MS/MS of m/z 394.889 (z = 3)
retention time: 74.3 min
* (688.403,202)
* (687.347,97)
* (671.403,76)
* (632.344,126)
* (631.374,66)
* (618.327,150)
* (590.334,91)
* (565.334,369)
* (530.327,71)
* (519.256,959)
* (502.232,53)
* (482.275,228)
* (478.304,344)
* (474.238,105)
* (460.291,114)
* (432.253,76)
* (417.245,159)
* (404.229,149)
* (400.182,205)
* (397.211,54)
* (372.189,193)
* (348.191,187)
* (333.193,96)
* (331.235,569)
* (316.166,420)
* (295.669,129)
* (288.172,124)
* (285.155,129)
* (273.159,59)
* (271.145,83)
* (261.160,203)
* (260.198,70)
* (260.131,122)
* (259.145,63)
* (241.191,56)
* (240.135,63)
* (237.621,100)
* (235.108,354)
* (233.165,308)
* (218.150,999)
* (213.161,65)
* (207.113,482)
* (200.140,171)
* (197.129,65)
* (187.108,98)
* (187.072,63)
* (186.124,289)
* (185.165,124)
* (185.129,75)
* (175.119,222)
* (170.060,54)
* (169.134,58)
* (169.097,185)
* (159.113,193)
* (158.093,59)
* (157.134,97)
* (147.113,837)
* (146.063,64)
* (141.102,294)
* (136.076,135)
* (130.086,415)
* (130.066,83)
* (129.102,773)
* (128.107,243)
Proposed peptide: FK[Carbamidomethyl]ADVSFLAK (uncertain); [Carbamidomethyl]-FKADVSFLAK (outside chance)
Localization is not certain.
Neutral mass: 1181.645 Da
Assigned peaks (first sequence):
147.11  y1
218.15  y2
331.24  y3
478.30  y4
565.33  y5
333.19  b2
404.23  b3
519.26  b4
260.13  b4²⁺
618.33  b5
129.10  y1-H2O
130.09  y1-NH3
200.14  y2-H2O
460.29  y4-H2O
316.17  b2-NH3
158.09  b2-H2O²⁺
502.23  b4-NH3
687.35  b6-H2O
590.33  a5
157.13  int(LA-CO)
159.11  int(VS-CO)
169.10  int(VS-H2O)
185.13  int(LA)
187.07  int(AD)
187.11  int(VS)
207.11  int(SF-CO)
233.17  int(FL-CO)
235.11  int(SF)
261.16  int(FL)
348.19  int(SFL)
372.19  int(K[Carbamidomethyl]AD)

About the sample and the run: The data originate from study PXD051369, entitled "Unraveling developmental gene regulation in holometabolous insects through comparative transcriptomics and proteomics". The sample comes from Bombyx mori. Experimental condition: material: whole animal; time: egg, freshly laid (white); stage: egg. Digest: trypsin. For these measurements the instrument was Orbitrap Exploris 480 and fragmentation was done by HCD.